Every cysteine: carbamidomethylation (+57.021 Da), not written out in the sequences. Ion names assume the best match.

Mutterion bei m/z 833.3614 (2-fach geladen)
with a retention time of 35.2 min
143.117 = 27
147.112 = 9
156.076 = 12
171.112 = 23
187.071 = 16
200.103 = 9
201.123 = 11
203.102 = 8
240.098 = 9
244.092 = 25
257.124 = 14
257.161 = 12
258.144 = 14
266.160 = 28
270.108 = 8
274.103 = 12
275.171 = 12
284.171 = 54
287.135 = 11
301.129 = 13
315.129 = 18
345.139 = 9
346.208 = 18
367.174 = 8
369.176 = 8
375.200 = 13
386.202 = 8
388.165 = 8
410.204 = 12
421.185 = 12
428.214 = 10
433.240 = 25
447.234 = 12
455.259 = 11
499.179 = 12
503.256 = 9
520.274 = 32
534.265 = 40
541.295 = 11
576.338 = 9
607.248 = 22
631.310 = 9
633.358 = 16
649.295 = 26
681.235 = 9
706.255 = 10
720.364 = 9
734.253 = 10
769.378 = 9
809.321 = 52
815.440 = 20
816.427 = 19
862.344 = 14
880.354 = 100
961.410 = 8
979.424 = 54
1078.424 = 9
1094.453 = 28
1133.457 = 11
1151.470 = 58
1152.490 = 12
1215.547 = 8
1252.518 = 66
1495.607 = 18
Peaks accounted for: 147.112: y1 +K, 284.171: y2 +H, 447.234: y3 +Y, 534.265: y4 +S, 649.295: y5 +D, 809.321: y6 +C, 880.354: y7 +A, 979.424: y8 +V, 1094.453: y9 +D, 1151.470: y10 +G, 1252.518: y11 +T, 1495.607: y14 +GGE, 171.112: b2 +VA, 266.160: y2-H2O, 862.344: y7-H2O, 961.410: y8-H2O, 1133.457: y10-H2O, 143.117: a2, 187.071: int(GE), 244.092: int(GGE), 274.103: int(TGD), 301.129: int(YH), 315.129: int(AGGE), 345.139: int(GGET)
Candidate peptides:
1. VAGGETGDVACDSYHK, probability 99%
PTMs: only the fixed ones
Theoretical neutral mass: 1664.7100 Da
Precursor mass error: -1.1 ppm
Bond coverage: 12 of 15
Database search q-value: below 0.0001
Protein: Beta-glucosidase (g.32645, A0A1B6FBZ3)
Location: 70-85
Residues whose order the peaks leave open: V1-A2, G3-E5

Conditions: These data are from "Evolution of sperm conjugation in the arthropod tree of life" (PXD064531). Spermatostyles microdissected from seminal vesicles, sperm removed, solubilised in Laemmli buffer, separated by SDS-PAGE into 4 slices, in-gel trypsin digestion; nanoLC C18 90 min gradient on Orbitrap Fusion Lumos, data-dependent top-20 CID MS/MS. The sample: organism: Cuerna striata; material: spermatostyles (pooled from several males); extract: SDS-PAGE gel slice, in-gel tryptic digest; fraction: gel slice 3. Proteolysis was carried out with trypsin. Acquired on Orbitrap Fusion Lumos.